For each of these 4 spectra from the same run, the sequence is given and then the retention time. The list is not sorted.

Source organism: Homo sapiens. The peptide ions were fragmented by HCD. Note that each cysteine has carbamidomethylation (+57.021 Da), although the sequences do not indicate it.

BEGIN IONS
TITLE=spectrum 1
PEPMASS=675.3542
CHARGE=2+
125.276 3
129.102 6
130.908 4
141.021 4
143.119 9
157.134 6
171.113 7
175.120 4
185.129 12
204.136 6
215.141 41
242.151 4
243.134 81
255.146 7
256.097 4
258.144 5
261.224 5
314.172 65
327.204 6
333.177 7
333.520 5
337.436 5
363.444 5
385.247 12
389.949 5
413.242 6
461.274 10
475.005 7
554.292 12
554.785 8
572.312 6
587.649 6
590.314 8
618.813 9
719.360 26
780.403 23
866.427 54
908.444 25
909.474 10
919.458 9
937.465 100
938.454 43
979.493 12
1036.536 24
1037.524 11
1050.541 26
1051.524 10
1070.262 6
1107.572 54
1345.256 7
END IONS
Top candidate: LEAVAFEEKEGK
Assignment confidence: almost certain, 99%
Interpreted peaks: y8 937.465, b2 243.134, b3 314.172, y7 866.427, y10 1107.572, a2 215.141, y6 719.360, y9 1036.536, a4 385.247, y10++ 554.292, y4 461.274, int(AV-CO) 143.119, y8-H2O 919.458, y11++ 618.813, y5 590.314, y3 333.177, int(AV) 171.113, y5-H2O 572.312, b4 413.242, y1-H2O 129.102, y2 204.136, int(EK) 258.144, int(AVA) 242.151
Recorded at 34.2 min

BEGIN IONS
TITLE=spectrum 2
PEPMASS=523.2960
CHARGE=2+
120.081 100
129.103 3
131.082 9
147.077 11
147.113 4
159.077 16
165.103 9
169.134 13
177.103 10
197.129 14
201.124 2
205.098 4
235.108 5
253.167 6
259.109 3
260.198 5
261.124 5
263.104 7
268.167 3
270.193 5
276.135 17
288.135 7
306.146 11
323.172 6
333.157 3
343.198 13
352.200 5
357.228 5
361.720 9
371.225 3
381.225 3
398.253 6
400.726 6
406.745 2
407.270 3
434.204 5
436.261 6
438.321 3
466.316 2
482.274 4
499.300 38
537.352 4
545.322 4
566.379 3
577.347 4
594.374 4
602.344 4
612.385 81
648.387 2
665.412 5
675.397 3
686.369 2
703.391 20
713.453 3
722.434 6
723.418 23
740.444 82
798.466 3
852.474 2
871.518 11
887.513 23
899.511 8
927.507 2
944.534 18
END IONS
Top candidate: TGFQLRPVAG
Assignment confidence: almost certain, 99%
Interpreted peaks: imm(F) 120.081, y7 740.444, y6 612.385, y5 499.300, y7-NH3 723.418, y8 887.513, b6 703.391, y9 944.534, int(FQ) 276.135, b2 159.077, int(PV) 197.129, int(PV-CO) 169.134, y4 343.198, y2 147.077, a8 871.518, b3 306.146, int(GF-CO) 177.103, a2 131.082, b8 899.511, b3-H2O 288.135, int(QLR) 398.253, b7++ 400.726, b4 434.204, b6++ 352.200, int(LR) 270.193, int(FQLR) 545.322, int(GF) 205.098, y5-NH3 482.274, int(PVA) 268.167, a6 675.397, int(GFQ) 333.157, int(LRPV) 466.316, b6-NH3 686.369, y9-NH3 927.507
Recorded at 37.0 min

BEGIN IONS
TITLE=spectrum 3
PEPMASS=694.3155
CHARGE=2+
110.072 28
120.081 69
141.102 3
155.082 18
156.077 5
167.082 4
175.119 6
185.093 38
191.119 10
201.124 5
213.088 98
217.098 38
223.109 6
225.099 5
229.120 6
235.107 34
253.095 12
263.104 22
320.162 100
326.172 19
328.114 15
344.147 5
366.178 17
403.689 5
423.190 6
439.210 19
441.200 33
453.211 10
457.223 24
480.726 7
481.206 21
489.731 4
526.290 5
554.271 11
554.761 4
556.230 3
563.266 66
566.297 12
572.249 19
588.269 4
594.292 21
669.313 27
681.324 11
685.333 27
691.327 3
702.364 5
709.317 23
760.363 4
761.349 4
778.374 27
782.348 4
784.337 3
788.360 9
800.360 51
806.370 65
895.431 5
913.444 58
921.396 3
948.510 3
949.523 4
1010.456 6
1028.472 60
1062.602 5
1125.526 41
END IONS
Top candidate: FDPDLDLDHPGF
Assignment confidence: almost certain, 99%
Interpreted peaks: y3 320.162, int(DP) 213.088, imm(F) 120.081, y10++ 563.266, y9 1028.472, y8 913.444, y7 800.360, y10 1125.526, int(DP-CO) 185.093, a2 235.107, int(DPDL) 441.200, imm(H) 110.072, y6 685.333, int(PDLDLD) 669.313, y4 457.223, b2 263.104, int(DLDH) 481.206, y4-H2O 439.210, y5 572.249, int(PDL) 326.172, int(PG) 155.082, int(LDH) 366.178, int(DPD) 328.114, int(DH) 253.095, y2 223.109, int(DL) 229.120, y9-H2O 1010.456, int(DL-CO) 201.124, int(DH-CO) 225.099, int(DLD) 344.147, y8-H2O 895.431, b5 588.269, y7-H2O 782.348
Recorded at 47.9 min

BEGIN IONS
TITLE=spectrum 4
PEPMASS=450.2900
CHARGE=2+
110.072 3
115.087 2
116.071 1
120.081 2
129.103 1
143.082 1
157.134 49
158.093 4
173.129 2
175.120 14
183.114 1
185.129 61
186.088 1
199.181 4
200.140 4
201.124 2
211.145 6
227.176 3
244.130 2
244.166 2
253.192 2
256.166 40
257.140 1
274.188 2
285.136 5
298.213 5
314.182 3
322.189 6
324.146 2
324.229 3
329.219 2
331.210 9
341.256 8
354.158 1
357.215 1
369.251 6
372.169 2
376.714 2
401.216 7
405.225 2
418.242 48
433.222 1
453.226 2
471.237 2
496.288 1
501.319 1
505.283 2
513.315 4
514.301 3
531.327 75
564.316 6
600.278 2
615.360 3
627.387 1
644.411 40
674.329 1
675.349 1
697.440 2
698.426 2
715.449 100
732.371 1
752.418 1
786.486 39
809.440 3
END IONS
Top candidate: LAALLSGVR
Assignment confidence: almost certain, 99%
Interpreted peaks: y7 715.449, y5 531.327, b2 185.129, a2 157.134, y4 418.242, y6 644.411, b3 256.166, y8 786.486, y1 175.120, y3 331.210, a4 341.256, y4-NH3 401.216, b4 369.251, int(ALL) 298.213, int(LL-CO) 199.181, y1-NH3 158.093, y5-H2O 513.315, y5-NH3 514.301, int(LL) 227.176, y3-NH3 314.182, y7-NH3 698.426, y7-H2O 697.440, int(LS-CO) 173.129, int(LS) 201.124, y2 274.188, int(SGV) 244.130, int(AA-CO) 115.087, y6-NH3 627.387, int(LS-H2O) 183.114, int(AA) 143.082, int(LSGV) 357.215
Recorded at 38.6 min